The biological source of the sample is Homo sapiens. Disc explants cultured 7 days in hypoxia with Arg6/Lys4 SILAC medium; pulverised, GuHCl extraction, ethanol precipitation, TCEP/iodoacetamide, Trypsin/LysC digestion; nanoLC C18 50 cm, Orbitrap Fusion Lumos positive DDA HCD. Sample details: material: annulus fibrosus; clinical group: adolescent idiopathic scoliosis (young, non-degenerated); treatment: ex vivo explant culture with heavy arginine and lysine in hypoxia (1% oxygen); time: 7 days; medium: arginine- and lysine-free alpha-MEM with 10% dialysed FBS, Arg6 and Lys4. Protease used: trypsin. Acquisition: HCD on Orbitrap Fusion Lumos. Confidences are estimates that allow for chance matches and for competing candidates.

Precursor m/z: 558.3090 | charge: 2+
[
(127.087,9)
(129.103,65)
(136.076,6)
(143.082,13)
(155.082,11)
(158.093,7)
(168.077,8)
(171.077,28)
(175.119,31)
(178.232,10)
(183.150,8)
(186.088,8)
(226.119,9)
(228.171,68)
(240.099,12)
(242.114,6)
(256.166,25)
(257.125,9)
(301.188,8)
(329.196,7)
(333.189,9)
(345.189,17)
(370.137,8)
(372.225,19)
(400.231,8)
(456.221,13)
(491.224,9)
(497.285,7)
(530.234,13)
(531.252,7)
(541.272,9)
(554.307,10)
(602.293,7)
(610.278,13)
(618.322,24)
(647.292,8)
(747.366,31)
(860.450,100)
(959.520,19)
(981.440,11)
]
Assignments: 175.119 is y1 +R | 618.322 is y5 | 747.366 is y6 +E | 860.450 is y7 +I | 959.520 is y8 +V | 256.166 is b2 +(cam)-VV | 158.093 is y1-NH3 | 129.103 is a1 | 228.171 is a2
Assignment: (cam)-VVIESLQDR
Assignment confidence: 80%